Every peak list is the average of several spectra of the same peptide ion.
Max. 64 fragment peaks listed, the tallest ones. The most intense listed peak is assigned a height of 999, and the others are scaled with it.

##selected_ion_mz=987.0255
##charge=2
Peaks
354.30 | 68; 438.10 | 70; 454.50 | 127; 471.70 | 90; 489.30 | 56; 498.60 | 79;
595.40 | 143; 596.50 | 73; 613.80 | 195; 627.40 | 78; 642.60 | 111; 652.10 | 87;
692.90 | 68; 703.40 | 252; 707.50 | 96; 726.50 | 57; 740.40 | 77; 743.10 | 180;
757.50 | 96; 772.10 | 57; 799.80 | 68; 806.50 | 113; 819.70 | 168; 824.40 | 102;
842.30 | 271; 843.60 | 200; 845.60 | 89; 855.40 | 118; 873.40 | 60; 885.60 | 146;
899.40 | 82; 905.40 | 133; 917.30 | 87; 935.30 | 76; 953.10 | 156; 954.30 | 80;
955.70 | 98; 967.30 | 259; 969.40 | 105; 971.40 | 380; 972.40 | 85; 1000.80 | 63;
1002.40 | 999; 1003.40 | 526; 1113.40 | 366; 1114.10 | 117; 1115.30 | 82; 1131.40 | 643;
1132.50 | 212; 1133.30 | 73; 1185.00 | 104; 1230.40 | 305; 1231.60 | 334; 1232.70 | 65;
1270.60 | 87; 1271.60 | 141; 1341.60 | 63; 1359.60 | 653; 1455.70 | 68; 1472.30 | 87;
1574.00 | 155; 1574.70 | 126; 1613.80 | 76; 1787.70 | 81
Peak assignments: 489.30: y4 | 703.40: y6 +TI | 905.40: y8 +SD | 1002.40: y9 +P | 1131.40: y10 +E | 1230.40: y11 +V | 1359.60: y12 +E | 1787.70: y16 | 842.30: b8 | 971.40: b9 +E | 1270.60: b12 +PSD | 1613.80: b15 +TIE | 1341.60: y12-H2O | 1455.70: y13-NH3 | 726.50: b7-NH3 | 824.40: b8-H2O | 743.10: b7 or b14^2+ | 972.40: b9 iso1 | 1003.40: y9 iso1 | 1132.50: y10 iso1
Match: GKTITLEVEPSDTIENVK
P(correct): 99%
PTMs: none
Calculated monoisotopic mass: 1972.0365 Da
Share of listed intensity explained: 50%
Bond coverage: 9 of 17
Order taken from the database: G1-K2, T3-L6, S11-D12, T13-I14, N16-K18

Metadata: Sample: Homo sapiens. Fragmentation: CID. Low-resolution MS/MS; allow 0.5 m/z on fragment masses.